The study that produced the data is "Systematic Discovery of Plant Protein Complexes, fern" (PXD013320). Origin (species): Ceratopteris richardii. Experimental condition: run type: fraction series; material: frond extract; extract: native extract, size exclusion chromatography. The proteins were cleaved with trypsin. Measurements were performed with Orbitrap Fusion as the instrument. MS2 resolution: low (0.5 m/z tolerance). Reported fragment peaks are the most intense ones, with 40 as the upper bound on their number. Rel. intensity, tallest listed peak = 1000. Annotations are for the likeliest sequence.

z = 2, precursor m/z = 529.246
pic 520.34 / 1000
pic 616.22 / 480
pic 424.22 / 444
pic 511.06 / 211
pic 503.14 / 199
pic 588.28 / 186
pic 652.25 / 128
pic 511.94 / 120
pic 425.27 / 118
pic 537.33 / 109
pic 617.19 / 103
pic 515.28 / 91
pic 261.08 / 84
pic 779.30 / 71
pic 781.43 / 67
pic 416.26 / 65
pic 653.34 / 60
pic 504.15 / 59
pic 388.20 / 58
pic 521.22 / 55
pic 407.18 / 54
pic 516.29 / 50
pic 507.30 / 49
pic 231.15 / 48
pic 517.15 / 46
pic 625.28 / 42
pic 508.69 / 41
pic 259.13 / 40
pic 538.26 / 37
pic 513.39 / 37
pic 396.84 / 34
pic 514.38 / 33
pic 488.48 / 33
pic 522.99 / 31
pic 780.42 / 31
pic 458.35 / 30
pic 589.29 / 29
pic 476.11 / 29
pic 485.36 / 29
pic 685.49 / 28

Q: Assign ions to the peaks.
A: 261.08: y2 +NK, 424.22: y3 +Y, 537.33: y4 +I, 652.25: y5 +D, 781.43: y6 +E, 407.18: y3-NH3, 259.13: b2-H2O, 388.20: b3-H2O, 503.14: b4-H2O, 616.22: b5-H2O, 779.30: b6-H2O, 520.34: prec-H2O^2, 425.27: y3 isotope, 504.15: b4-H2O isotope, 538.26: y4 isotope, 617.19: b5-H2O isotope, 653.34: y5 isotope, 780.42: b6-H2O isotope

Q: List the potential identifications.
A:
#1 EFEDIYNK (0.99)

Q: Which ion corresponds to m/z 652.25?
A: For m/z 652.25, the assignment is y5: the last 5 residues (DIYNK), charge 1+.

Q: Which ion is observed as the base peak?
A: The peak at m/z 520.34 is assigned to prec-H2O^2, which represents the whole peptide after loss of water.

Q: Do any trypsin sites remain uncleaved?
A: No.